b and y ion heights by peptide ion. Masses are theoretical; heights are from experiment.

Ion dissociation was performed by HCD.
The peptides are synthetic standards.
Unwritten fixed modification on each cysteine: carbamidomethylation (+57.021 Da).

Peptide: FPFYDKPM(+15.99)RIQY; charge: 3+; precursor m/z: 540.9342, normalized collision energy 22
182.081 ... 2 = y1
245.128 ... 17 = b2
310.140 ... 1 = y2
392.197 ... 3 = b3
412.210 ... 2 = y6^2
476.258 ... 2 = y7^2
533.771 ... 6 = y8^2
555.260 ... 1 = b4
615.303 ... 23 = y9^2
670.287 ... 1 = b5
688.837 ... 100 = y10^2
720.361 ... 2 = b11^2
737.363 ... 46 = y11^2
823.413 ... 3 = y6

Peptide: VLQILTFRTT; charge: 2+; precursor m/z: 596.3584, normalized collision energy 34
120.066 ... 3 = y1
213.160 ... 63 = b2
221.113 ... 4 = y2
313.169 ... 3 = y5^2
341.218 ... 100 = b3
369.711 ... 3 = y6^2
377.214 ... 15 = y3
426.253 ... 1 = y7^2
454.302 ... 12 = b4
490.282 ... 1 = y8^2
524.283 ... 36 = y4
546.824 ... 1 = y9^2
567.386 ... 1 = b5
625.330 ... 78 = y5
668.434 ... 1 = b6
738.414 ... 99 = y6
851.499 ... 69 = y7
971.604 ... 2 = b8
979.557 ... 46 = y8
1092.641 ... 6 = y9

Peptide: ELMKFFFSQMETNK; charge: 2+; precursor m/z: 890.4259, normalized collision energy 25
147.113 ... 12 = y1
243.134 ... 48 = b2
261.156 ... 17 = y2
362.203 ... 38 = y3
374.174 ... 26 = b3
491.246 ... 18 = y4
502.269 ... 20 = b4
622.286 ... 16 = y5
649.338 ... 37 = b5
703.842 ... 48 = y11^2
750.345 ... 12 = y6
769.363 ... 46 = y12^2
796.406 ... 22 = b6
825.905 ... 11 = y13^2
837.377 ... 48 = y7
943.475 ... 17 = b7
984.445 ... 56 = y8
1131.514 ... 75 = y9
1158.565 ... 4 = b9
1278.582 ... 100 = y10
1289.606 ... 6 = b10
1406.677 ... 17 = y11
1418.648 ... 12 = b11
1519.696 ... 5 = b12
1537.718 ... 6 = y12
1633.739 ... 3 = b13

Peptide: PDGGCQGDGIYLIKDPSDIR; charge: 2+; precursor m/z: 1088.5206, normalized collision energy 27
175.119 ... 8 = y1
288.203 ... 59 = y2
487.161 ... 8 = b5
587.315 ... 100 = y5
702.342 ... 26 = y6
787.268 ... 27 = b8
830.437 ... 21 = y7
943.521 ... 13 = y8
982.481 ... 38 = y18^2
1120.436 ... 11 = b11
1219.668 ... 12 = y10
1346.604 ... 9 = b13
1389.774 ... 16 = y12
1589.726 ... 40 = b15
1888.838 ... 14 = b18

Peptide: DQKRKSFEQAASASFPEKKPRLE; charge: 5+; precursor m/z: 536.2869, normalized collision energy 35
148.060 ... 19 = y1
244.093 ... 6 = b2
332.866 ... 2 = y8^3
383.200 ... 4 = b9^3
385.748 ... 7 = y6^2
406.879 ... 3 = b10^3
445.746 ... 2 = b7^2
450.269 ... 6 = y7^2
459.569 ... 2 = b12^3
487.268 ... 5 = y13^3
498.795 ... 100 = y8^2
510.267 ... 13 = b8^2
514.298 ... 41 = y4
528.289 ... 4 = b4
572.330 ... 26 = y9^2
574.296 ... 32 = b9^2
609.815 ... 59 = b10^2
615.846 ... 34 = y10^2
642.393 ... 21 = y5
645.333 ... 14 = b11^2
651.364 ... 28 = y11^2
688.849 ... 9 = b12^2
694.880 ... 79 = y12^2
717.380 ... 5 = y19^3
724.368 ... 3 = b13^2
730.399 ... 16 = y13^2
770.488 ... 17 = y6
890.484 ... 2 = b7
899.531 ... 7 = y7
996.584 ... 38 = y8
1143.652 ... 2 = y9
1230.684 ... 2 = y10